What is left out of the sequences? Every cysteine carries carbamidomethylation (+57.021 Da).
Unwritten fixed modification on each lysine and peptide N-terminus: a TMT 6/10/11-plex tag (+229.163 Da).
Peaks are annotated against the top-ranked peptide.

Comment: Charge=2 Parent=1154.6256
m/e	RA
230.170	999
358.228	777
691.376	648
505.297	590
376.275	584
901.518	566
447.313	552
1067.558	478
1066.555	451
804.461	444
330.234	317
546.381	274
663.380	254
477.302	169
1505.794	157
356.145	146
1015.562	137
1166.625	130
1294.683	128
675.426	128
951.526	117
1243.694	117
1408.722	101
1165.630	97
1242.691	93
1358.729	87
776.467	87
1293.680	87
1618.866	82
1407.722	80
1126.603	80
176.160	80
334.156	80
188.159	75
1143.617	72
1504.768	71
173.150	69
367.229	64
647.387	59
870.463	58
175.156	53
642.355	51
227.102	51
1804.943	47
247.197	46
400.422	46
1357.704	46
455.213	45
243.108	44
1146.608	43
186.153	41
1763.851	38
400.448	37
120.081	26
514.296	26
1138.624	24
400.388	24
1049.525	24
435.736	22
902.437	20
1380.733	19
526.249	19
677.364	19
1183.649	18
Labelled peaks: 376.275: y1+ | 447.313: y2+ | 546.381: y3+ | 675.426: y4+ | 901.518: y6+ | 1015.562: y7+ | 1143.617: y8+ | 1242.691: y9+ | 1357.704: y10+ | 358.228: b1+ | 505.297: b2+ | 691.376: b3+ | 804.461: b4+ | 951.526: b5+ | 1066.555: b6+ | 1165.630: b7+ | 1293.680: b8+ | 1407.722: b9+ | 1504.768: b10+ | 1126.603: y8-NH3+ | 1049.525: b6-NH3+ | 330.234: a1+ | 477.302: a2+ | 663.380: a3+ | 776.467: a4+ | 227.102: int(PE) | 243.108: int(QN) | 334.156: int(FW) | 356.145: int(PEE) | 455.213: int(PEEV) | 526.249: int(PEEVA) | 120.081: imm(F) | 230.170: tag ion | 1067.558: b6+ 13C | 1166.625: b7+ 13C | 1243.694: y9+ 13C | 1294.683: b8+ 13C | 1408.722: b9+ 13C
Call: QFWIFDVQNPEEVAK
Estimated confidence: firm, 99%
Other contenders: n/a
Mods: only the fixed ones
Chemical formula: C103[13C]8H164N22[15N]2O29
Mass error: +2.7 ppm
Explained intensity: 87%
Backbone bonds with an ion: 14 of 14
Residues the ladder does not order: none

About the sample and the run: The sample was sourced from Rattus norvegicus. Enzyme used for proteolysis: trypsin. Setup: Q Exactive, HCD.